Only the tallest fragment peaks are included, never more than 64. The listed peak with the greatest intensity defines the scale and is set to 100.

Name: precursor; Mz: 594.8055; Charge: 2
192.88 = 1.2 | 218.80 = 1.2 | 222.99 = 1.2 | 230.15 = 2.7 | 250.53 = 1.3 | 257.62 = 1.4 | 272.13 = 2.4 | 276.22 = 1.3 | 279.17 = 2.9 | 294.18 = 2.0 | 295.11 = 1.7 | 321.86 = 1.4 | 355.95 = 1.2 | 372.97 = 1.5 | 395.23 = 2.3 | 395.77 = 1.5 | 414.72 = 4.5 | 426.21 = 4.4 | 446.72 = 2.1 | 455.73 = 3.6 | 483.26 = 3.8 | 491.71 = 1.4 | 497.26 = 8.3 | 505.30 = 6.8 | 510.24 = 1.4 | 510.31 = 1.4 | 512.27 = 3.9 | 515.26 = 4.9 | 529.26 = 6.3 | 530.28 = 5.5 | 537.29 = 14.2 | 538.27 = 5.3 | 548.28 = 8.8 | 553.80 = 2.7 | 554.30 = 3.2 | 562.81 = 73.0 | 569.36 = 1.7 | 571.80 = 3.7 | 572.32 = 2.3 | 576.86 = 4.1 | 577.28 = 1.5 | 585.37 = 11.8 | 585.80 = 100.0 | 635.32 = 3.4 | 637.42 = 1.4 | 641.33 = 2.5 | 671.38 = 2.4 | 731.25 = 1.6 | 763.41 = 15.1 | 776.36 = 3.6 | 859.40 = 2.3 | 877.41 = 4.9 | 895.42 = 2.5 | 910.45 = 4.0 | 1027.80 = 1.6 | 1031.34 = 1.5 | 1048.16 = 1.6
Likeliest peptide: DRYISKM[+15.9949]FL
ID confidence: high, 99%
Molecular formula: C54H85N13O15S; Monoisotopic mass: 1187.6009 Da; Explained intensity: 71%; Backbone bonds with an ion: 7 of 8; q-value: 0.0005; Protein: Small nuclear ribonucleoprotein Sm D2 (SNRPD2, P62316); Position in protein: 93-101; Protein's organism: Homo sapiens; Stretches of unproven order: Y3-I4
Matched peaks:
192.88 = 1.2 unassigned | 218.80 = 1.2 unassigned | 222.99 = 1.2 unassigned | 230.15 = 2.7 unassigned | 250.53 = 1.3 unassigned | 257.62 = 1.4 unassigned | 272.13 = 2.4 b2 | 276.22 = 1.3 unassigned | 279.17 = 2.9 y2 | 294.18 = 2.0 unassigned | 295.11 = 1.7 internal M[+15.9949]F | 321.86 = 1.4 unassigned | 355.95 = 1.2 unassigned | 372.97 = 1.5 unassigned | 395.23 = 2.3 unassigned | 395.77 = 1.5 unassigned | 414.72 = 4.5 unassigned | 426.21 = 4.4 y3 | 446.72 = 2.1 b7-H2O++ | 455.73 = 3.6 b7++ | 483.26 = 3.8 unassigned | 491.71 = 1.4 unassigned | 497.26 = 8.3 unassigned | 505.30 = 6.8 y8-CH4SO++ | 510.24 = 1.4 internal SKM[+15.9949]F | 510.31 = 1.4 unassigned | 512.27 = 3.9 unassigned | 515.26 = 4.9 unassigned | 529.26 = 6.3 b8++ | 530.28 = 5.5 b4-H2O | 537.29 = 14.2 y8++ | 538.27 = 5.3 unassigned | 548.28 = 8.8 b4 | 553.80 = 2.7 unassigned | 554.30 = 3.2 y4 | 562.81 = 73.0 precursor-CH4SO++ | 569.36 = 1.7 unassigned | 571.80 = 3.7 unassigned | 572.32 = 2.3 unassigned | 576.86 = 4.1 unassigned | 577.28 = 1.5 unassigned | 585.37 = 11.8 unassigned | 585.80 = 100.0 precursor-H2O++ | 635.32 = 3.4 b5 | 637.42 = 1.4 unassigned | 641.33 = 2.5 y5 | 671.38 = 2.4 unassigned | 731.25 = 1.6 unassigned | 763.41 = 15.1 b6 | 776.36 = 3.6 unassigned | 859.40 = 2.3 unassigned | 877.41 = 4.9 unassigned | 895.42 = 2.5 unassigned | 910.45 = 4.0 b7 | 1027.80 = 1.6 unassigned | 1031.34 = 1.5 unassigned | 1048.16 = 1.6 unassigned

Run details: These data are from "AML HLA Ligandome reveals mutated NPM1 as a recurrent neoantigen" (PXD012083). Species of origin: Homo sapiens. Take into account that no protease digestion was applied to these peptides. MS2 fragmentation method: CID.